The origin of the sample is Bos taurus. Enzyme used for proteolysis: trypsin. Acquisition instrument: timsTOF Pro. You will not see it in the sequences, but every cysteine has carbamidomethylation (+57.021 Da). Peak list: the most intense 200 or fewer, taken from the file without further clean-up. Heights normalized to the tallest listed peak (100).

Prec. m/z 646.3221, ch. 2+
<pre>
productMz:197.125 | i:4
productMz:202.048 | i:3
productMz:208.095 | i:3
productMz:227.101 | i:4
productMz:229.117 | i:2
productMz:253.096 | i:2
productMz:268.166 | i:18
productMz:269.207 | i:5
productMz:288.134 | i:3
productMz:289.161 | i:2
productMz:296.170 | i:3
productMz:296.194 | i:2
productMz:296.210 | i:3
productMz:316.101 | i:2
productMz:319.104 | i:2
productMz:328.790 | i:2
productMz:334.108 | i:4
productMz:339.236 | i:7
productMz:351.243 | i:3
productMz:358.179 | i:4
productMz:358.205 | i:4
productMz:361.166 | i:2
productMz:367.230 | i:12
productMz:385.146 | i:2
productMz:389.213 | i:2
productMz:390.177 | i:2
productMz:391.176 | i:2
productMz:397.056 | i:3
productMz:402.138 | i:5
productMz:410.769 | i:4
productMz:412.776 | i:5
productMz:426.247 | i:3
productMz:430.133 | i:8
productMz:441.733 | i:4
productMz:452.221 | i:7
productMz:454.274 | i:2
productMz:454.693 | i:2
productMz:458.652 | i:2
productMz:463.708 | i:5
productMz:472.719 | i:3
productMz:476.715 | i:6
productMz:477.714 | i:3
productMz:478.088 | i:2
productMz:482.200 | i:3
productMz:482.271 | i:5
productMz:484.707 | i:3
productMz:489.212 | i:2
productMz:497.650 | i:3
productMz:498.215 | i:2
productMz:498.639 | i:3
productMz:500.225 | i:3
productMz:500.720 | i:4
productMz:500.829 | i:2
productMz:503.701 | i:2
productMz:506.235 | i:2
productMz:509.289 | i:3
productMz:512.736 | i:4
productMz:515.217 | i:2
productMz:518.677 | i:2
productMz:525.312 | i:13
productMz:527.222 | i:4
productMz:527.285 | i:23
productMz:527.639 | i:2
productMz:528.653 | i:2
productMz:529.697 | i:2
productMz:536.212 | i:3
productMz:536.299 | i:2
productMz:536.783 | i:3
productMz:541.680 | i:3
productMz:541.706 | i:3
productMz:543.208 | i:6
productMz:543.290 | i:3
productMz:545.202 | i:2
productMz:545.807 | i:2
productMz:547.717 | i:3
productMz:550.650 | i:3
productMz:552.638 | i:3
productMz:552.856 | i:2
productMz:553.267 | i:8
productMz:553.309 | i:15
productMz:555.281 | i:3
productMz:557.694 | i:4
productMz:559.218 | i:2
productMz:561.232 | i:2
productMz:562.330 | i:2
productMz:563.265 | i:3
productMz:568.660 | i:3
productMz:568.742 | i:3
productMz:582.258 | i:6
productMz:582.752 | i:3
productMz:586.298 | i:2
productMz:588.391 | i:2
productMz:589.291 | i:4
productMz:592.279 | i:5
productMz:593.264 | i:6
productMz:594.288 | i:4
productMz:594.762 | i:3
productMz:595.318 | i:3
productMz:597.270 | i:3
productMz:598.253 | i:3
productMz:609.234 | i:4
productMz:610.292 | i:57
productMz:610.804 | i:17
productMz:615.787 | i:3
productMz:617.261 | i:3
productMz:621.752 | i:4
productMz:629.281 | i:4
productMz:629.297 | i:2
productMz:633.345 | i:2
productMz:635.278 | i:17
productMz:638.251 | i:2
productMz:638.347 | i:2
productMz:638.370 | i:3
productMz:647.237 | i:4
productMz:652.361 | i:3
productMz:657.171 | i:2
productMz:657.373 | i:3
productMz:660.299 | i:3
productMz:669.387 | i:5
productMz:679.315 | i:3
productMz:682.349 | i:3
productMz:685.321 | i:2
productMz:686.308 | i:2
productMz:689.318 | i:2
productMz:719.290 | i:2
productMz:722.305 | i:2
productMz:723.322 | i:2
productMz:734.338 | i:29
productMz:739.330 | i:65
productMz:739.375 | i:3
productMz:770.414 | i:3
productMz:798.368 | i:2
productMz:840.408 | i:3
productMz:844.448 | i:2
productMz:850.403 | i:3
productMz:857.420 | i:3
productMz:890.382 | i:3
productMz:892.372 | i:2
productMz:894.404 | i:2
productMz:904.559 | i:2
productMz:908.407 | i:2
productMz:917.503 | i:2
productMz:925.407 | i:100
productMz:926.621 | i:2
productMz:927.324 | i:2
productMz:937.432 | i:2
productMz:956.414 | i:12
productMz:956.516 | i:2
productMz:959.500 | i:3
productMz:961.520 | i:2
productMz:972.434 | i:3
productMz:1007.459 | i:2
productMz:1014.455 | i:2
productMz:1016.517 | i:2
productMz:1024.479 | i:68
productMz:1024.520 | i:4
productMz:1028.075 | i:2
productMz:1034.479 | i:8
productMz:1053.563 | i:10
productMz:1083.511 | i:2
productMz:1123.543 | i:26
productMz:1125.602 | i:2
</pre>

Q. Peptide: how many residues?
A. 11 amino acid residues.

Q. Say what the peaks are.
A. 197.13 = internal-PV; 268.17 = b3; 289.16 = y2; 296.19 = internal-PVV; 339.24 = a4; 361.17 = y6-H2O(2+); 367.23 = b4; 452.22 = y3; 454.69 = y7-NH3(2+); 482.27 = internal-PVVW; 512.74 = y8(2+); 525.31 = a5; 553.27 = y4; 553.31 = b5; 592.28 = y5-H2O; 593.26 = y5-NH3; 610.29 = y5; 610.80 = y10(2+); 682.35 = b6; 722.31 = y6-NH3; 739.33 = y6; 739.38 = b7; 840.41 = b8; 925.41 = y7; 1007.46 = y8-NH3; 1024.48 = y8; 1123.54 = y9

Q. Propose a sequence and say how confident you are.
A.
- APVVWEGTYNR | 99%